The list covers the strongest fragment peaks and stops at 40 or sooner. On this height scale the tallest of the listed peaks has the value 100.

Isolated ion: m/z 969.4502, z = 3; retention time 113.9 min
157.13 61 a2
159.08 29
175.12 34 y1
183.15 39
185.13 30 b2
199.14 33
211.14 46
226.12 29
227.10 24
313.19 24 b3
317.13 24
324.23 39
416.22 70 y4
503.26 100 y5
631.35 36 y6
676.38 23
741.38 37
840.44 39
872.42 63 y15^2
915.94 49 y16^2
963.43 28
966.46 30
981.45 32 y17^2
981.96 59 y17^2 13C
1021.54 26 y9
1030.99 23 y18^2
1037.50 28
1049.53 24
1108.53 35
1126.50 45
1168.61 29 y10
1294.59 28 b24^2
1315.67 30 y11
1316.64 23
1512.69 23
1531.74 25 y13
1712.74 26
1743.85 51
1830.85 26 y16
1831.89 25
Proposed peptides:
- ALQGGNSSMVMSPDSEFFNYLKSPSGR [99%]
Molecular formula: C125H192N34O42S2
Calculated monoisotopic mass: 2905.3375 Da
Intensity explained: 52%
Bonds covered: 15 of 26
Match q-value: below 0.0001
Protein: Protein HflC (hflC, Q5LTT2)
Position in protein: 263-289
Order not shown by the fragments: A1-L2, G4-M9, P13-D14, S15-E16, N19-L21, S25-G26
Likely co-fragmented peptide: YPQSSVQVIGHTDSDGEAAYNQGLSER/3 at m/z 970.12, with 966.46: y8, 1037.50: y9, 1108.53: y10, 1712.74: y16

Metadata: The study's record names Alteromonas macleodii and Ruegeria pomeroyi DSS-3. The digest was prepared with trypsin. Acquisition instrument: Orbitrap Fusion.